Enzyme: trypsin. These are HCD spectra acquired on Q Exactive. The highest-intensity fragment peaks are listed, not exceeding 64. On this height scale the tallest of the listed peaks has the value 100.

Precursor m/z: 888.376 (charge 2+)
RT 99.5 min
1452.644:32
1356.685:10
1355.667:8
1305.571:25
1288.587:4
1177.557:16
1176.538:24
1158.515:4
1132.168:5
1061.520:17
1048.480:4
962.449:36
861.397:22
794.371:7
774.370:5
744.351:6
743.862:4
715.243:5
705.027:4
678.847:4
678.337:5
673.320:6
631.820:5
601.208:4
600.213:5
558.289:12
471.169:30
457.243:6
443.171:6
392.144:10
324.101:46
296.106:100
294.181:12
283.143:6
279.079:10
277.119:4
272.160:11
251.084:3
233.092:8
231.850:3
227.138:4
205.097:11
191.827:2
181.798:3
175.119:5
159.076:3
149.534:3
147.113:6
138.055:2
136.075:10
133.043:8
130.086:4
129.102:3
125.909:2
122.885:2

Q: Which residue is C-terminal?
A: Lysine [K].

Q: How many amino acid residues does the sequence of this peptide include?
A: Length: 14 residues.

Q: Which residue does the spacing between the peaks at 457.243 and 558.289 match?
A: Gap 101.046: threonine (T), residue mass 101.048.

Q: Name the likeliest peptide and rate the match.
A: C(cam)YFEDVTSTDTYFK (secure)

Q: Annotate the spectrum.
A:
129.102 y1-H2O
130.086 y1-NH3
133.043 a1
136.075 imm Y
147.113 y1
277.119 internal FE
294.181 y2
296.106 a2
324.101 b2
392.144 internal FED
443.171 a3
457.243 y3
471.169 b3
558.289 y4
600.213 b4
673.320 y5
715.243 b5
774.370 y6
861.397 y7
962.449 y8
1061.520 y9
1158.515 y10-H2O
1176.538 y10
1305.571 y11
1452.644 y12

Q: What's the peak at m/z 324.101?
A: m/z 324.101 is labelled b2, which refers to the first 2 residues (CY), charge 1+.

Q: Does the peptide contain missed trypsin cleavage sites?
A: Missed sites: 0.

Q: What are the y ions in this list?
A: y1, y2, y3, y4, y5, y6, y7, y8, y9, y10, y11 and y12.

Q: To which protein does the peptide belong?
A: Synaptic vesicle glycoprotein 2B (Sv2b, Q8BG39), residues 477 to 490.